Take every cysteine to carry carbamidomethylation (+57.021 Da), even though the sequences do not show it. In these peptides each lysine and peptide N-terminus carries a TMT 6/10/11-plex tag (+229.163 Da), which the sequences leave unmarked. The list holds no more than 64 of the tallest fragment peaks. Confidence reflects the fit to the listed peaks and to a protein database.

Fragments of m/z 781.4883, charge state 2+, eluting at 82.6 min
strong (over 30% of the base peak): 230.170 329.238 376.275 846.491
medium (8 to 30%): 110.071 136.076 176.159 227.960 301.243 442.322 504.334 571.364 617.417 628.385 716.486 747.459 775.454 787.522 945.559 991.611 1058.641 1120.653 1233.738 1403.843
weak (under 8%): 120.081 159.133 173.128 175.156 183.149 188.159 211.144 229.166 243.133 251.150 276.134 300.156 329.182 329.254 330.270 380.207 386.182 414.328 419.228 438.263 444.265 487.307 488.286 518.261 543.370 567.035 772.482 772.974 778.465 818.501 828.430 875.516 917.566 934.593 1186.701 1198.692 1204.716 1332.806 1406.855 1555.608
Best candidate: VLEGFAVLQK
How sure: very strong
Mods: only the fixed ones; Formula: C68[13C]8H126N14[15N]2O18; Theoretical neutral mass: 1560.9645 Da; Precursor neutral mass: 1560.962 Da; Order not shown by the fragments: none
Annotated peaks: 376.275 y1, 504.334 y2, 617.417 y3, 716.486 y4, 787.522 y5, 934.593 y6, 991.611 y7, 1120.653 y8, 1233.738 y9, 329.238 b1, 442.322 b2, 571.364 b3, 628.385 b4, 775.454 b5, 846.491 b6, 945.559 b7, 1058.641 b8, 1186.701 b9, 487.307 y2-NH3, 917.566 y6-NH3, 301.243 a1, 414.328 a2, 543.370 a3, 747.459 a5, 818.501 a6, 772.482 precursor-H2O++, 772.974 precursor-NH3++, 243.133 internal LE, 276.134 internal GFA, 300.156 internal LEG, 120.081 imm F, 230.170 intact tag

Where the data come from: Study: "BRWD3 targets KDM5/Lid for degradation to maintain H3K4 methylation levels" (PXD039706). The sample under study is from Drosophila melanogaster. The sample: material: embryos; time: 18-24 h after egg laying; extract: anti-HA immunoprecipitation; mixed conditions: BRWD3-HA IP and Oregon-R control IP, 3 replicates each. Digestion was done with trypsin. Precursors were fragmented using HCD; instrument: Orbitrap Fusion.